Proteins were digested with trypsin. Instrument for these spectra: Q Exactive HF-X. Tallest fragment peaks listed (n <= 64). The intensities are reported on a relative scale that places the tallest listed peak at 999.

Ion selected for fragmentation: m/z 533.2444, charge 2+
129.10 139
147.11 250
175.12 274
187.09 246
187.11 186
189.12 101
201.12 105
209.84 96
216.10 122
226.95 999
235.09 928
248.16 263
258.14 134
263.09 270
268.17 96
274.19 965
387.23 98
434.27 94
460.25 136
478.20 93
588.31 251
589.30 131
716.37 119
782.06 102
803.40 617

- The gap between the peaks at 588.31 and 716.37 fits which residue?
  The match is glutamine (Q): gap 128.06, residue mass 128.06.

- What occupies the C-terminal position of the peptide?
  Arginine, i.e. R.

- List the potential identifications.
  C[Methylthio]LSQQADVR
Assignment confidence: 99%

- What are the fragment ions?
  274.19: y2+; 235.09: a2+; 803.40: y7+; 175.12: y1+; 263.09: b2+; 588.31: y5+; 460.25: y4+; 216.10: internal-SQ; 716.37: y6+; 201.12: internal-LS

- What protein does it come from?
  Fanconi anemia group I protein (FANCI, Q9NVI1), residues 594 to 602.

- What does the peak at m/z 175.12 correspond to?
  The identity of the m/z 175.12 peak is y1+: the last residue (R), charge 1+.

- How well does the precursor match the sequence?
  Theory gives m/z 533.2444; the error is then 0.0 ppm.

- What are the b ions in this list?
  b2.